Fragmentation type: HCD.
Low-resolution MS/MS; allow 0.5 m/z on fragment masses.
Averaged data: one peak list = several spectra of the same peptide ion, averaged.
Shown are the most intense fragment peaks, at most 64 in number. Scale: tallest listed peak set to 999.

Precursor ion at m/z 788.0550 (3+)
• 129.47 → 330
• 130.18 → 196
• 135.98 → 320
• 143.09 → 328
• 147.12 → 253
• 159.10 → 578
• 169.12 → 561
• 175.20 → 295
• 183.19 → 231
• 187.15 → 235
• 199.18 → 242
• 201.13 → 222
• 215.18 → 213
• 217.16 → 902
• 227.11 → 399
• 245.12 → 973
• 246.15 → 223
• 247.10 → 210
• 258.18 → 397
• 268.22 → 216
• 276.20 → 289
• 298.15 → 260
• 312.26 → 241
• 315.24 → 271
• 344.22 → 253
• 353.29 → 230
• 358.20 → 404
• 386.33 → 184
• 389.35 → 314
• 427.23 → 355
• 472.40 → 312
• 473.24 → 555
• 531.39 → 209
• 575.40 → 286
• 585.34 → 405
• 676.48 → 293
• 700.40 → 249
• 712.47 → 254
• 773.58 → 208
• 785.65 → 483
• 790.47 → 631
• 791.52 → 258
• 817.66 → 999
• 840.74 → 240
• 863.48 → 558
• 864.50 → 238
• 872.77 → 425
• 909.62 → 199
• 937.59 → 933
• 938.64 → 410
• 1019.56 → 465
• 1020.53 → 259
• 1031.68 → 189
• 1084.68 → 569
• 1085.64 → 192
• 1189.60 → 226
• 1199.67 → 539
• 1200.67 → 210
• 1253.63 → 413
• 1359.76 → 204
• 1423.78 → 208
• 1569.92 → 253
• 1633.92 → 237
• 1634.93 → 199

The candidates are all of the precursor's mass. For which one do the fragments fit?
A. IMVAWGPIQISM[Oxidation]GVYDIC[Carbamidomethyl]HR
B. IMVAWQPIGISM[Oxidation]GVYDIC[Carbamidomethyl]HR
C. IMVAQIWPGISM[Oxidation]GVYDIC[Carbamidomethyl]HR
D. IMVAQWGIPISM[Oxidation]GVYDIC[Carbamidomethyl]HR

IMVAWQPIGISM[Oxidation]GVYDIC[Carbamidomethyl]HR, candidate B.

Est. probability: 99%
Peak identities: {"817.66": "y14++", "245.12": "b2", "217.16": "a2", "159.10": "immonium W", "863.48": "y6", "1019.56": "y8", "1253.63": "y10", "585.34": "y4", "135.98": "immonium Y", "472.40": "y3", "175.20": "y1", "1020.53": "y8 13C", "712.47": "y12++ or b6-NH3", "344.22": "b3", "700.40": "y5", "312.26": "y2", "864.50": "y6 13C", "1633.92": "y14", "1423.78": "y12", "1634.93": "y14 13C"}